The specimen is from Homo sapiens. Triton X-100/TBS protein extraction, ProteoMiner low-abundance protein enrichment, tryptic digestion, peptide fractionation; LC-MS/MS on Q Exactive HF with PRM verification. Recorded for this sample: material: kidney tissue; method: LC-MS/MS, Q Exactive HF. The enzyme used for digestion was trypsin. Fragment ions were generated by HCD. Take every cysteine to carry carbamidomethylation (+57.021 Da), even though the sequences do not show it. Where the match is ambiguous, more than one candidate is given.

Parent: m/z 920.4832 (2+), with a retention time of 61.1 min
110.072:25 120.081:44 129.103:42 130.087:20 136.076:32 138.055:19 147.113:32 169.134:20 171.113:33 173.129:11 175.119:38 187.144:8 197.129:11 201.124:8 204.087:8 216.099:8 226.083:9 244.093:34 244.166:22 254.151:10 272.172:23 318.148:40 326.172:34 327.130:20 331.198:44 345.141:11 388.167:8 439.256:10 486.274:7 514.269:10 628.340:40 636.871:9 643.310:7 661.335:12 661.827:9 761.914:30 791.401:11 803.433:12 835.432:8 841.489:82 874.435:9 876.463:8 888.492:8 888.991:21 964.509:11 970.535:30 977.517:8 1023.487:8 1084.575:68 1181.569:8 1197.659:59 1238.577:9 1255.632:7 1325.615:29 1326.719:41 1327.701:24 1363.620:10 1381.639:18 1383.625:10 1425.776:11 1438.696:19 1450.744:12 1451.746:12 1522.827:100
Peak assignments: 175.119 y1 +R | 841.489 y7 | 970.535 y8 +E | 1084.575 y9 +N | 1197.659 y10 +L | 1425.776 y12 +VE | 1522.827 y13 +P | 761.914 y13²⁺ | 835.432 y14²⁺ +M[+15.9949] | 171.113 b2 +VA | 318.148 b3 +M[+15.9949] | 514.269 b5 +PV | 643.310 b6 +E | 803.433 y14-CH4SO²⁺ | 254.151 b3-CH4SO | 486.274 a5 | 888.492 precursor-CH4SO²⁺ | 326.172 int(PVE) | 439.256 int(PVEL)
Matches: {"VAM[+15.9949]PVELNEPLNTLQR": 0.90}
Calculated monoisotopic mass: 1838.9560 Da | Error: -2.3 ppm | Intensity explained: 43% | Backbone bonds with an ion: 9 of 15